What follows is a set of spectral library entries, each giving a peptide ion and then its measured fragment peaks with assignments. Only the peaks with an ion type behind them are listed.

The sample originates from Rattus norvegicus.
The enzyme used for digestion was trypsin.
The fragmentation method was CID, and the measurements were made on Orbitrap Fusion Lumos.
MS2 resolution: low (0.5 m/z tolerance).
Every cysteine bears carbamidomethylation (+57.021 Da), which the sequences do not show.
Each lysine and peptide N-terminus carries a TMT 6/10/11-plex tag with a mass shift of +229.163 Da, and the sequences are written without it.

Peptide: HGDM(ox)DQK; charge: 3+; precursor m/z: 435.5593
343.8 20 b4++
367.2 5 b1
376.2 39 y1
377.1 5 y1 isotope
383.7 10 y4++
401.3 44 b5++
429.7 100 precursor-H2O+++
465.3 24 b6++
487.2 7 y2-NH3
504.3 17 y2
505.3 3 y2 isotope
539.2 9 b3
619.3 10 y3
686.3 3 b4
801.3 4 b5
Match confidence: 99%

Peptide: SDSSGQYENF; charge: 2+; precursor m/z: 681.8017
263.1 4 y2-NH3
280.2 15 y2
391.2 3 y3-H2O
409.2 9 y3
432.2 3 b2
519.3 7 b3
572.2 19 y4
573.4 2 y4 isotope
606.3 8 b4
673.0 100 precursor-H2O++
791.4 46 b6
792.2 4 b6 isotope
844.3 4 y7
954.5 39 b7
1083.5 55 b8
1084.3 3 b8 isotope
1197.5 4 b9
Match confidence: 99%

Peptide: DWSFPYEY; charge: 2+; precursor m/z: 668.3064
293.1 4 y2-H2O
311.1 3 y2
513.2 7 b2-H2O
571.2 61 y4
572.1 4 y4 isotope
618.3 6 b3
619.4 1 b3 isotope
659.3 13 precursor-H2O++
718.3 4 y5
765.4 100 b4
766.5 2 b4 isotope
862.4 3 b5
863.3 1 b5 isotope
1025.5 15 b6
1154.6 14 b7
Match confidence: 99%